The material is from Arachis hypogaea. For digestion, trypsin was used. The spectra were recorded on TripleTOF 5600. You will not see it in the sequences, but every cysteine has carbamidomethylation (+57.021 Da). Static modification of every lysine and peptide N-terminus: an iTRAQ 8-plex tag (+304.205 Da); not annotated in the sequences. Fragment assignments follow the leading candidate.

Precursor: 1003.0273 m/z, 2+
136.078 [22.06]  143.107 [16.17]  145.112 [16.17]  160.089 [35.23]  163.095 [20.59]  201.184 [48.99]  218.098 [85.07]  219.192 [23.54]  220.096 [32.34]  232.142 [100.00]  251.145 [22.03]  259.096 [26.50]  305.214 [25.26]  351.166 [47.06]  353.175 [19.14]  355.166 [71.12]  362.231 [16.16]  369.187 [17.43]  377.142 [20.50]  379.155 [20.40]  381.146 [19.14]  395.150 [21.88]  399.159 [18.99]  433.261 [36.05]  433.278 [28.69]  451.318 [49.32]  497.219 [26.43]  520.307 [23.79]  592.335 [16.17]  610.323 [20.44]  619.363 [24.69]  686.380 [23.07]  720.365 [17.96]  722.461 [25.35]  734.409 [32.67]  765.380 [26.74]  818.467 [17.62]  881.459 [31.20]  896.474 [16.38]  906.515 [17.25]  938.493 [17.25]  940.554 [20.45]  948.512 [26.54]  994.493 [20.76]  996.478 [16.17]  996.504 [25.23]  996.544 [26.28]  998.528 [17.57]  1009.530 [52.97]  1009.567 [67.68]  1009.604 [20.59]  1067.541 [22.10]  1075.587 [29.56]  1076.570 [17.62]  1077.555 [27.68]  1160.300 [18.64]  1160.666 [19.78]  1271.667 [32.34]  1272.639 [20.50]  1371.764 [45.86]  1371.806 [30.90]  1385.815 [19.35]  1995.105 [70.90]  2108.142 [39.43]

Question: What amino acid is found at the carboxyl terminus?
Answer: The residue is arginine (R).

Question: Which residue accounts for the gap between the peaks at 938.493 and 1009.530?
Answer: Peak-to-peak difference 71.037; matches alanine (A), residue mass 71.037.

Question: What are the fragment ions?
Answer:
ion	m/z
y2	232.142
y8	938.493
y9	1009.530
y11	1271.667
b1	433.278
b2	520.307
b3	619.363
b4	734.409
b5	881.459
b6	996.504
b7	1067.541
parent-17^2	994.493
cleaved tag	305.214

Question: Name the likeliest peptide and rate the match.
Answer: QSVDFN[+0.9840]AIAFLFDGR
Confidence: 99%
Alternative assignments: none in contention

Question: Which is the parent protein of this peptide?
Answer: Ubiquitin-like domain-containing protein (Ahy_A07g031648, A0A445C4N3), residues 48 to 62; the same sequence is also encoded elsewhere (other genes: 2).

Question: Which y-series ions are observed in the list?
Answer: y2, y8, y9 and y11.

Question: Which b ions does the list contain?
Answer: b1, b2, b3, b4, b5, b6 and b7.

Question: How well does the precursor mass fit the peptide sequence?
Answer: The calculated m/z is 1003.0202, so the error is +7.0 ppm.